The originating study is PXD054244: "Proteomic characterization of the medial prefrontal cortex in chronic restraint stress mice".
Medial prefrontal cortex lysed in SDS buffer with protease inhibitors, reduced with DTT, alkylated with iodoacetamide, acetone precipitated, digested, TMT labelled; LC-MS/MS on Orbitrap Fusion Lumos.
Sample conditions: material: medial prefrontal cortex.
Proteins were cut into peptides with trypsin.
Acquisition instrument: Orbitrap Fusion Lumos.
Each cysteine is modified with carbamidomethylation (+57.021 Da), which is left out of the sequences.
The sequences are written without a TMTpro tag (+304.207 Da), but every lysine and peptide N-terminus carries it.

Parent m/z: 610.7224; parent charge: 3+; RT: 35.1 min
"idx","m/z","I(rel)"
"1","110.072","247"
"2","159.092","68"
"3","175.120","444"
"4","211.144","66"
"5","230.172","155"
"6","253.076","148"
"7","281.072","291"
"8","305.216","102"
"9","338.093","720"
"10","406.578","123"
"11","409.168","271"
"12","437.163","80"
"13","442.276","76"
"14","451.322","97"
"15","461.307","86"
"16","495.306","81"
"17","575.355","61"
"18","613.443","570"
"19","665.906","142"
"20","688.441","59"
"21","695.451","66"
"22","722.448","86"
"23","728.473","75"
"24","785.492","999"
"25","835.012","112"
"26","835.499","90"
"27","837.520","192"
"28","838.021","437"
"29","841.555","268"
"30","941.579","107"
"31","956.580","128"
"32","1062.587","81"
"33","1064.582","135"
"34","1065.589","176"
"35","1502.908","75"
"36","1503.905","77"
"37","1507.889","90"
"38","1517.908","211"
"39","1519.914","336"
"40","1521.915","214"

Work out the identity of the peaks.
y5 613.443
y1 175.120
y7 841.555
imm. H 110.072
b6^2 665.906
y8 956.580
whole tag 305.216
b7^2 722.448
b3^2 495.306
b1 442.276
y6 728.473

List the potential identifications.
HKDIDILIVR
Confidence: high